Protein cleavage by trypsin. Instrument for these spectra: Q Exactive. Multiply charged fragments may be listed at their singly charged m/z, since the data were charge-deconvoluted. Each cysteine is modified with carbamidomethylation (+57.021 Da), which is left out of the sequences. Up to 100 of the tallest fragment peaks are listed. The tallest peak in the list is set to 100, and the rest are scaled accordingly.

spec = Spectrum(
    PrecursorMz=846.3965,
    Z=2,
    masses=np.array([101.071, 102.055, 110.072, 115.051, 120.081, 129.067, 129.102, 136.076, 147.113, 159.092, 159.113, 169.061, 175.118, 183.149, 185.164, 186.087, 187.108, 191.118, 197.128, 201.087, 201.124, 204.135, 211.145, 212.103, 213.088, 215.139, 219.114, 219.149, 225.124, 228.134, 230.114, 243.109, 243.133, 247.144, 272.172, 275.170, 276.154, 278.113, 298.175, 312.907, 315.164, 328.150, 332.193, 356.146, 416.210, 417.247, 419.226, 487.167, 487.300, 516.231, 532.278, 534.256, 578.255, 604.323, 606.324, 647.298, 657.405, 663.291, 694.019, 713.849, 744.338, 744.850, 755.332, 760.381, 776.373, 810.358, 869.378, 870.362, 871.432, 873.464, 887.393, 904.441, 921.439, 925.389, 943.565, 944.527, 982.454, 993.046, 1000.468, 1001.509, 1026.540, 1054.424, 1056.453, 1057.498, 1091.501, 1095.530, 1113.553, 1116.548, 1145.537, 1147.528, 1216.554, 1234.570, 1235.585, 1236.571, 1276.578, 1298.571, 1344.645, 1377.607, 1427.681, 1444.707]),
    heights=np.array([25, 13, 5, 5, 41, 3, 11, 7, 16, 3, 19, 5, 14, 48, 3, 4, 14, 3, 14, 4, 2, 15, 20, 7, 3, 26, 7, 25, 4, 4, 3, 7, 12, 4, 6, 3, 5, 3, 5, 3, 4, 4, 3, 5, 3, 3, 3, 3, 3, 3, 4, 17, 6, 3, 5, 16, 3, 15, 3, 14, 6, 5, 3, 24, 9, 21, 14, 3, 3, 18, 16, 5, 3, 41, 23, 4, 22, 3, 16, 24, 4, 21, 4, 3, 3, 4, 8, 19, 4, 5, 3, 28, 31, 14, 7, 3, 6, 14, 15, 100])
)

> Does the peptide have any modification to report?
None.

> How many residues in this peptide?
A total of 15 residues.

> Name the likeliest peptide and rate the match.
SVQTCDGALIDDLER, 0.99

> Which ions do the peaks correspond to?
- 175.118: y(1)
- 417.247: y(3)
- 532.278: y(4)
- 647.298: y(5)
- 760.381: y(6)
- 873.464: y(7)
- 1001.509: y(9)
- 1116.548: y(10)
- 1276.578: y(11)
- 1377.607: y(12)
- 187.108: b(2)
- 315.164: b(3)
- 416.210: b(4)
- 744.338: y(13)-H2O(2+)
- 159.113: a(2)
- 101.071: immonium Q
- 102.055: immonium E

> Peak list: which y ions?
y1, y3, y4, y5, y6, y7, y9, y10, y11 and y12.

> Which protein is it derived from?
Vacuolar import/degradation Vid27 C-terminal domain-containing protein (Tb08.12O16.390, Q57YE9), residues 234 to 248.

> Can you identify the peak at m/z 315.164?
It is b(3) at m/z 315.164: the first 3 residues (SVQ), charge 1+.